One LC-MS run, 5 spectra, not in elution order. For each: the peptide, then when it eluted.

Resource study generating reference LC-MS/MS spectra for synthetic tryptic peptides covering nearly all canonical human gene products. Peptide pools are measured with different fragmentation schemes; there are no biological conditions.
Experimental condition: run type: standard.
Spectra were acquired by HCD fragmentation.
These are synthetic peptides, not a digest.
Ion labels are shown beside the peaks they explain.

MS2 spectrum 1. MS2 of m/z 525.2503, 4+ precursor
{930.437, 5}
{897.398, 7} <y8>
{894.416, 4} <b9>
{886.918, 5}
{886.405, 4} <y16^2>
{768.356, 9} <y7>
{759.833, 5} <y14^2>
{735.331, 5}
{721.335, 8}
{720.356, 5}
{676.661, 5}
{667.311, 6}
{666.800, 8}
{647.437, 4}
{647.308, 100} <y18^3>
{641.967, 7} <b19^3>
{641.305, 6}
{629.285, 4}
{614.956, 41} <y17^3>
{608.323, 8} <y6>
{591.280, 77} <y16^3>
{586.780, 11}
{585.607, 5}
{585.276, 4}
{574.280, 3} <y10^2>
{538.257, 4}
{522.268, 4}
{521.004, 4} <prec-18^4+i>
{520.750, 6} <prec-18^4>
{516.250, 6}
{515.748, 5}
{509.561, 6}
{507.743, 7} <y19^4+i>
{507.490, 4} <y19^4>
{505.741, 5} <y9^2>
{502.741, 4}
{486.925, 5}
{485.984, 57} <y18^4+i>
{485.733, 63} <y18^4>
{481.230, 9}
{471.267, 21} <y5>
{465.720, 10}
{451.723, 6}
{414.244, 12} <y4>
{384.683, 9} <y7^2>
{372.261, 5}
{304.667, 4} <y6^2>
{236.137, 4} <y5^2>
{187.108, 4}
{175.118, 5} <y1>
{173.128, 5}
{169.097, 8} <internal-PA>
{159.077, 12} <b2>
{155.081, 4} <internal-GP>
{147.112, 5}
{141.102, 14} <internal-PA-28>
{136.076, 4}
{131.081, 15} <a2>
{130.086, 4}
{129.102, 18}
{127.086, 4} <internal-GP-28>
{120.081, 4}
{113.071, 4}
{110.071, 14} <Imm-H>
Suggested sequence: ASPAPRGPC(cam)GHLEC(cam)HGPAAR - near certain
tR = 16.5 min

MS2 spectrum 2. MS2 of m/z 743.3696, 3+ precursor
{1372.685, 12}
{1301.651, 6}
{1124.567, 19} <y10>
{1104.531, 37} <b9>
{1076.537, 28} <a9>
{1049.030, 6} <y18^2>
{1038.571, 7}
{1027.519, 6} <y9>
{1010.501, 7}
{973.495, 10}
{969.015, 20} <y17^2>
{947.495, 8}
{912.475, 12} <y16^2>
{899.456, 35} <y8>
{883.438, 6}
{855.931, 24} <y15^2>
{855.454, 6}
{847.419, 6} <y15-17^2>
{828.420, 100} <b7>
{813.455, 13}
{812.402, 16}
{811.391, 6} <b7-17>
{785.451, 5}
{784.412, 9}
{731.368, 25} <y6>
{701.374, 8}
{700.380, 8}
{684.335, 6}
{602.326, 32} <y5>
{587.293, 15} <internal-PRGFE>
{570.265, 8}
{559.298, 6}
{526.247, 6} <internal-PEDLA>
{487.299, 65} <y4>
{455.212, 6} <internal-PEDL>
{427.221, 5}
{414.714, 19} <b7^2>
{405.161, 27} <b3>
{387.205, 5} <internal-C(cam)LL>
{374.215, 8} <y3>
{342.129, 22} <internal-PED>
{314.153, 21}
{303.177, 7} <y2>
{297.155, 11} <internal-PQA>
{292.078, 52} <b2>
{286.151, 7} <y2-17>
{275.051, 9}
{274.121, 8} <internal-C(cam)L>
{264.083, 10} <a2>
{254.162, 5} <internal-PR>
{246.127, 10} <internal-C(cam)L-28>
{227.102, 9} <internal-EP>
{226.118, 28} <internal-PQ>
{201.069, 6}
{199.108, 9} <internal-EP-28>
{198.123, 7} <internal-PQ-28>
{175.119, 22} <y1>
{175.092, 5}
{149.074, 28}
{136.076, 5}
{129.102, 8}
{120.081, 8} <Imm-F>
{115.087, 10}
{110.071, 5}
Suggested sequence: MC(cam)LLPRGFEPQAPEDLAQR - near certain
tR = 43.5 min

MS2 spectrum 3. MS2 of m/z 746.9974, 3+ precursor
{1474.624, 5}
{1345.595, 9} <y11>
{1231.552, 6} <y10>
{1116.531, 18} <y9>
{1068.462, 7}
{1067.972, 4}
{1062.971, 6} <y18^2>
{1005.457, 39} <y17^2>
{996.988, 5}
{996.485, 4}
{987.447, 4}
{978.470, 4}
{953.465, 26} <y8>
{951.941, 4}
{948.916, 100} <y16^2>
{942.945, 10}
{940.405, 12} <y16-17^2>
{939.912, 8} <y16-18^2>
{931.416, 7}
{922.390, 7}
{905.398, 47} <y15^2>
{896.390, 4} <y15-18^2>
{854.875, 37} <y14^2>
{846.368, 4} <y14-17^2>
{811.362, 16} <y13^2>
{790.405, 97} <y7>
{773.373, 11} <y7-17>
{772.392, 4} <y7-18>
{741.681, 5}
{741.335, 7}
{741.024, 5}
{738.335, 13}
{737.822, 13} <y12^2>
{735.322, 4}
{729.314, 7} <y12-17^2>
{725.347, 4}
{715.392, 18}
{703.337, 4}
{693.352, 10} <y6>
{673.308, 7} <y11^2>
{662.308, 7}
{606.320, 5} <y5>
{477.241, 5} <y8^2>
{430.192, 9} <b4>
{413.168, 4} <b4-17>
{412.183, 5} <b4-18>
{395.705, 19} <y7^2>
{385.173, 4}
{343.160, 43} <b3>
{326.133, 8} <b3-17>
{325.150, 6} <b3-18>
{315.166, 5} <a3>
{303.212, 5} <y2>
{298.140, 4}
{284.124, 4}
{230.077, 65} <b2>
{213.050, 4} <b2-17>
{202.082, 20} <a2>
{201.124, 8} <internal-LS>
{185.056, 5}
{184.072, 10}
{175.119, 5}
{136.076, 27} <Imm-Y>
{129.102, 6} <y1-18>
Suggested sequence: NDLSTSFENDYYPSSSERK - near certain
tR = 33.3 min

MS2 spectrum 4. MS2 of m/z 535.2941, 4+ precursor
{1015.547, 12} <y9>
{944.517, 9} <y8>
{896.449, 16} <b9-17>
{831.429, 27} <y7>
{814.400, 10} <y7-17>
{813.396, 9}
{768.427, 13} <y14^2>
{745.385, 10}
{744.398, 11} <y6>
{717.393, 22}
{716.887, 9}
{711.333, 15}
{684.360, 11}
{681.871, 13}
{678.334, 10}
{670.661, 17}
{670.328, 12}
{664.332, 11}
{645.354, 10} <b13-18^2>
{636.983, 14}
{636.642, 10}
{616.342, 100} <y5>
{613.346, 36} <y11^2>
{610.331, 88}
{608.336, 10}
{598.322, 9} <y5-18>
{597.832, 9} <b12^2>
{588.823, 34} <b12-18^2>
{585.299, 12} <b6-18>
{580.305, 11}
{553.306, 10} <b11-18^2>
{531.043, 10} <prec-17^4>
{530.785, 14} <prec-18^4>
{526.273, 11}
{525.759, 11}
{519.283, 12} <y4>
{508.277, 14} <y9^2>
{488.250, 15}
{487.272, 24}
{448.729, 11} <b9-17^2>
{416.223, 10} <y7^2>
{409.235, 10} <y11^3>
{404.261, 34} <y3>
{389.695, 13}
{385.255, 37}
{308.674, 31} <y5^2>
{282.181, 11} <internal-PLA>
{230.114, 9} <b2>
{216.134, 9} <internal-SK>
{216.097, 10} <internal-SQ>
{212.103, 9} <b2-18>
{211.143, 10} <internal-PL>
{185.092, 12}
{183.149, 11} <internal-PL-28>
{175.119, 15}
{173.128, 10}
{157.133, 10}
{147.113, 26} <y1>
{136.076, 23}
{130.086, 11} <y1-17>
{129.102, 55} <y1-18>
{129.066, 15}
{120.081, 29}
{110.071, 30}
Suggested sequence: QTASSKPVNPLAISQPDTRK - near certain
tR = 27.2 min

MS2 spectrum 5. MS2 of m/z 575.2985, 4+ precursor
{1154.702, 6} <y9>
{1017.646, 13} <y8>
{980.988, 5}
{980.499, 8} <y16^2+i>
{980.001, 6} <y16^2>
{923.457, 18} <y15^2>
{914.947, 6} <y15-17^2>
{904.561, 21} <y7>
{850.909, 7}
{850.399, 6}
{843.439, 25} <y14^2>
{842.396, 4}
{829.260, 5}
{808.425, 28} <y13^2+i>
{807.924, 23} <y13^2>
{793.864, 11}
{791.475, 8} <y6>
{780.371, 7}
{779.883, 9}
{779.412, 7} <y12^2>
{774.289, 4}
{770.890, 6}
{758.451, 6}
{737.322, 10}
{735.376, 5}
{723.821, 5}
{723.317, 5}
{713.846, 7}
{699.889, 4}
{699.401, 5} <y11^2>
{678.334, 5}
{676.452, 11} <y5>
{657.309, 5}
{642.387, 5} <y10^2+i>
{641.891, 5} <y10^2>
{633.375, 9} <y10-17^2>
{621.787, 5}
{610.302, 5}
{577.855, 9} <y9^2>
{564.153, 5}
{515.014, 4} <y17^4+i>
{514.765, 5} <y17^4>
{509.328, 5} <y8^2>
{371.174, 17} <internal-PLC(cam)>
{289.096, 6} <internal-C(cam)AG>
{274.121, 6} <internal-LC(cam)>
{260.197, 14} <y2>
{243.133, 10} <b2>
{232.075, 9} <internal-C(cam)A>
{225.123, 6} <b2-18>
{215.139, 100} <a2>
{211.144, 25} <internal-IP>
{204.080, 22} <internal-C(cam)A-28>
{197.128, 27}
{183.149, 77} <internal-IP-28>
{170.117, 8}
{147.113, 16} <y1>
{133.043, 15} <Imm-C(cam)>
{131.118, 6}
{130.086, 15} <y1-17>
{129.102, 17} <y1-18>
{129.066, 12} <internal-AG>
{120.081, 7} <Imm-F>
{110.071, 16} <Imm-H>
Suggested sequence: EIPLC(cam)AGC(cam)DQHILDRFILK - near certain
tR = 47.5 min